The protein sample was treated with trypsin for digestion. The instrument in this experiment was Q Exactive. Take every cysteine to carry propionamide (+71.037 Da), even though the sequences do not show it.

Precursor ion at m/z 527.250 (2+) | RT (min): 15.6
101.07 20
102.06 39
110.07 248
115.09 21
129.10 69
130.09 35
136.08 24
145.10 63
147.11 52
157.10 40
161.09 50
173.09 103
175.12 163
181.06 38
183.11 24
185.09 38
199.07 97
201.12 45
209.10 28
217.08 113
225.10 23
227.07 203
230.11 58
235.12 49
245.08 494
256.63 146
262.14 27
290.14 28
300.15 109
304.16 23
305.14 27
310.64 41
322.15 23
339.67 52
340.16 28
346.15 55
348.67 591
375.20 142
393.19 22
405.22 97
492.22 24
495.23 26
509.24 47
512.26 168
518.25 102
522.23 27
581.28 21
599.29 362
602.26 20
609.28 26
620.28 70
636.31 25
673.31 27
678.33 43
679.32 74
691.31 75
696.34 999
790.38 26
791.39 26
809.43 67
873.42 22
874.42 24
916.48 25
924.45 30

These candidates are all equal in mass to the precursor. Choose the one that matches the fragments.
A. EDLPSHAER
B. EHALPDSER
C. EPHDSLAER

A: EDLPSHAER. Matching the b and y ions to the spectrum gives 14 for A, 3 for B and 5 for C.

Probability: 90%
Fragment assignments: 102.06 -> a1 | 110.07 -> imm. H | 157.10 -> PS-CO internal | 175.12 -> y1 | 185.09 -> PS internal | 209.10 -> HA internal | 217.08 -> a2 | 225.10 -> SH internal | 227.07 -> b2-H2O | 245.08 -> b2 | 256.63 -> y4++ | 300.15 -> y5++ | 304.16 -> y2 | 322.15 -> PSH internal | 339.67 -> y6-H2O++ | 340.16 -> b6++ | 348.67 -> y6++ | 375.20 -> y3 | 393.19 -> PSHA internal | 405.22 -> y7++ | 495.23 -> y4-NH3 | 512.26 -> y4 | 518.25 -> p-H2O++ | 522.23 -> PSHAE internal | 581.28 -> y5-H2O | 599.29 -> y5 | 678.33 -> y6-H2O | 679.32 -> y6-NH3 | 696.34 -> y6 | 809.43 -> y7 | 924.45 -> y8